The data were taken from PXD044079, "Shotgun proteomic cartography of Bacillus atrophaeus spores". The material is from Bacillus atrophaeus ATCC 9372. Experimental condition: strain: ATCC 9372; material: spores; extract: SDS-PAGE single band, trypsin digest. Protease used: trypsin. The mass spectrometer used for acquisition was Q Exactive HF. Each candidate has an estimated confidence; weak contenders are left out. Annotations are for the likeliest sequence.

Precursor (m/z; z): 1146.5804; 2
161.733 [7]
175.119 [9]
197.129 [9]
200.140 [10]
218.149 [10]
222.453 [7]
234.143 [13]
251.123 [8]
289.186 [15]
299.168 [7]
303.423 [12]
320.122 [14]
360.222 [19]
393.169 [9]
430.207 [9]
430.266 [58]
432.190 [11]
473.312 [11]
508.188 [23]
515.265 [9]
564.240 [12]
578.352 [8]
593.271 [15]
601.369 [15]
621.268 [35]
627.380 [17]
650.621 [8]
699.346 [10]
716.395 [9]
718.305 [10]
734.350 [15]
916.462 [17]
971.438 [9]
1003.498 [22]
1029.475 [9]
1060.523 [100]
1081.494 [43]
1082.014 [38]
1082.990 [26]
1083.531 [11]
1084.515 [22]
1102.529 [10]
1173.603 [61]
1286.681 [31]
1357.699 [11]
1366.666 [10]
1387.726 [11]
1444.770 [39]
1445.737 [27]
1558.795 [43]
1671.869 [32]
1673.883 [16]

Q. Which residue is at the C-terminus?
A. Lysine, written K.

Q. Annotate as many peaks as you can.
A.
218.149  y2+
289.186  y3+
360.222  y4+
473.312  y5+
601.369  y6+
716.395  y7+
916.462  y9+
1003.498  y10+
1060.523  y11+
1173.603  y12+
1286.681  y13+
1387.726  y14+
1444.770  y15+
1558.795  y16+
1671.869  y17+
320.122  b3+
508.188  b5+
621.268  b6+
734.350  b7+
1102.529  b11-NH3+
593.271  a6+

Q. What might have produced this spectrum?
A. {"GDFMGILNGTIIGSAEDQLAAAK": 0.99}

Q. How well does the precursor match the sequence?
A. Theory gives m/z 1146.5807; the error is then -0.2 ppm.

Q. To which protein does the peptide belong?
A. Dihydroxyacetone/glyceraldehyde kinase (BATR1942_05715, A0ABM5LWF2), residues 475 to 497.